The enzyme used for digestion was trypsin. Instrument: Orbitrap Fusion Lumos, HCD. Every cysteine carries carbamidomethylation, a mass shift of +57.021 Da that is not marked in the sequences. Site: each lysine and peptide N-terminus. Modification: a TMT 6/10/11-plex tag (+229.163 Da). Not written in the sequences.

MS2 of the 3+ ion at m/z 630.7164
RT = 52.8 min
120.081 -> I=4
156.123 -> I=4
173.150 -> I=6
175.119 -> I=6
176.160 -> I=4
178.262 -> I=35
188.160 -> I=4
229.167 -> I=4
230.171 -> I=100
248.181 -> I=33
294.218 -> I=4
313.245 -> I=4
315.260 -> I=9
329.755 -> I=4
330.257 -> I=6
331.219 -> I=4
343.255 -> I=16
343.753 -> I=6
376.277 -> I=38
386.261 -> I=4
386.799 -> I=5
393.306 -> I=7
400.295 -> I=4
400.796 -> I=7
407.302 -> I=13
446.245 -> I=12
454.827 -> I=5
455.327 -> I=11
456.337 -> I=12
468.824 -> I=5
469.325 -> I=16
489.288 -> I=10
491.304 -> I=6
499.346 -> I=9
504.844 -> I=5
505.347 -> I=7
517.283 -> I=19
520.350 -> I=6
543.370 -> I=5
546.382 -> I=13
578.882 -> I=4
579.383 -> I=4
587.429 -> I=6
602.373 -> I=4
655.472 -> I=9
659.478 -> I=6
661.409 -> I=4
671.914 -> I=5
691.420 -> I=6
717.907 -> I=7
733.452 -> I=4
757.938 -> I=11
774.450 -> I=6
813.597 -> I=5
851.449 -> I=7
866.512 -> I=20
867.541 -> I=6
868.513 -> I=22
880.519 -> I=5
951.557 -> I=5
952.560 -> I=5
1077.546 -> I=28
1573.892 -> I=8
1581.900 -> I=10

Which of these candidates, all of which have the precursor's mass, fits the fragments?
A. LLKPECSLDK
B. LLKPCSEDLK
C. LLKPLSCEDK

A, LLKPECSLDK.

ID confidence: secure
Assigned peaks: 376.277 (y1); 491.304 (y2); 691.420 (y4); 851.449 (y5); 1077.546 (y7); 717.907 (y8 2+); 774.450 (y9 2+); 343.255 (b1); 456.337 (b2); 813.597 (b3); 407.302 (b3 2+); 520.350 (b5 2+); 757.938 (b9 2+); 315.260 (a1); 230.171 (cleaved tag)